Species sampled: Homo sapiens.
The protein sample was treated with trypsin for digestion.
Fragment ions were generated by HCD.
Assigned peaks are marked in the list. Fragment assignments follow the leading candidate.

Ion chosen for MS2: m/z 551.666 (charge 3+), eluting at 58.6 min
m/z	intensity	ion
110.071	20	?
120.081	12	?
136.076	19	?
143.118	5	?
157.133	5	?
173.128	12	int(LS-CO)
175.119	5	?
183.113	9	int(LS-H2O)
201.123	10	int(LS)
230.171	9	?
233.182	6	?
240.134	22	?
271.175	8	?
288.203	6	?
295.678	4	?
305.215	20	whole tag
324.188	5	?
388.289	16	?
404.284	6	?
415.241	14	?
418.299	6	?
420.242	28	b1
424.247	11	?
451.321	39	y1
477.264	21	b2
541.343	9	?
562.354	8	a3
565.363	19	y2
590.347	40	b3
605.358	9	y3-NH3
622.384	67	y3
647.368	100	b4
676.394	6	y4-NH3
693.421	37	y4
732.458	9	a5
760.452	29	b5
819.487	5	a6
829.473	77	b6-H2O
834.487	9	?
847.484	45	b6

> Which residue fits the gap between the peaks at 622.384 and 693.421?
The step is 71.037; alanine (A) has residue mass 71.037 and matches it.

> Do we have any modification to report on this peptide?
Yes. Present: a TMTpro tag on the N-terminus, deamidation on N1 and a TMTpro tag on K11.

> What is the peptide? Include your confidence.
(tmtpro)-N(deam)GLGLSLAGNK(tmtpro) - very strong, 99%

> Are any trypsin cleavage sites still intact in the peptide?
No site was missed.

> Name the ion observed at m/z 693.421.
The ion y4 gives the peak at m/z 693.421; it corresponds to the last 4 residues (AGNK), charge 1+.